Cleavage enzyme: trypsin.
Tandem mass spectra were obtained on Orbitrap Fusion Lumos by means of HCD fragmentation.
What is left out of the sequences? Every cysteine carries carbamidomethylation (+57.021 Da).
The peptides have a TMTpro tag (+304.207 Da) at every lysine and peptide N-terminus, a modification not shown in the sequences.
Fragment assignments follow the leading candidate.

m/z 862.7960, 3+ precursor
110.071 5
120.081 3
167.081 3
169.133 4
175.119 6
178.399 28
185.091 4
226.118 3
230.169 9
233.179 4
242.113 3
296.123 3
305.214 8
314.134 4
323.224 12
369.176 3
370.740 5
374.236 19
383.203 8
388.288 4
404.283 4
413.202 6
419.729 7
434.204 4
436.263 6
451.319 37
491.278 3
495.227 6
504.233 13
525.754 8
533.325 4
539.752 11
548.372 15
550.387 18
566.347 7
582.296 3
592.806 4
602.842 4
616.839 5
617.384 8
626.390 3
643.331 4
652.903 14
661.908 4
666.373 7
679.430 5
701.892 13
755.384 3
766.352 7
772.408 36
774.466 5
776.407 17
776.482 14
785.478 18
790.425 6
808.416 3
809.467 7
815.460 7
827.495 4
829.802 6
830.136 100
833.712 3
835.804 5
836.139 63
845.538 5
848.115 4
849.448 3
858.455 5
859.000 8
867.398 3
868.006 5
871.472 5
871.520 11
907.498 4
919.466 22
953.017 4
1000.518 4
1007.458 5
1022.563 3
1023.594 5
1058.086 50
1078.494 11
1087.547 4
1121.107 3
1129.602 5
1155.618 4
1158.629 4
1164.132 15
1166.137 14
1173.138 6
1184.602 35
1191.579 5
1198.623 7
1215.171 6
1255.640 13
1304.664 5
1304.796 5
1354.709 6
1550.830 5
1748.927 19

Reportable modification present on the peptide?
Yes. Present: phosphorylation on S1.

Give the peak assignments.
* 175.12 = y1
* 772.41 = y7
* 871.47 = y8
* 1000.52 = y9
* 1087.55 = y10
* 1184.60 = y11
* 592.81 = y11^2
* 1255.64 = y12
* 1354.71 = y13
* 1550.83 = y15
* 1748.93 = y17
* 953.02 = y18^2
* 1058.09 = y20^2
* 419.73 = b4^2
* 616.84 = b8^2
* 666.37 = b9^2
* 701.89 = b10^2
* 858.46 = b13^2
* 383.20 = y3-NH3
* 755.38 = y7-NH3
* 370.74 = b4-H3PO4^2
* 617.38 = b9-H3PO4^2
* 1304.80 = b10-H3PO4
* 652.90 = b10-H3PO4^2
* 809.47 = b13-H3PO4^2
* 849.45 = b13-H2O^2
* 859.00 = b14-H3PO4^2
* 830.14 = p-H3PO4^3
* 226.12 = int(PAG)
* 296.12 = int(PSE-H2O)
* 314.13 = int(PSE)
* 413.20 = int(PSEV)
* 120.08 = immonium F
* 305.21 = cleaved tag

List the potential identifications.
S(+79.97)PLRPTPVVAPSEVPAGFPQR (prob. 99%)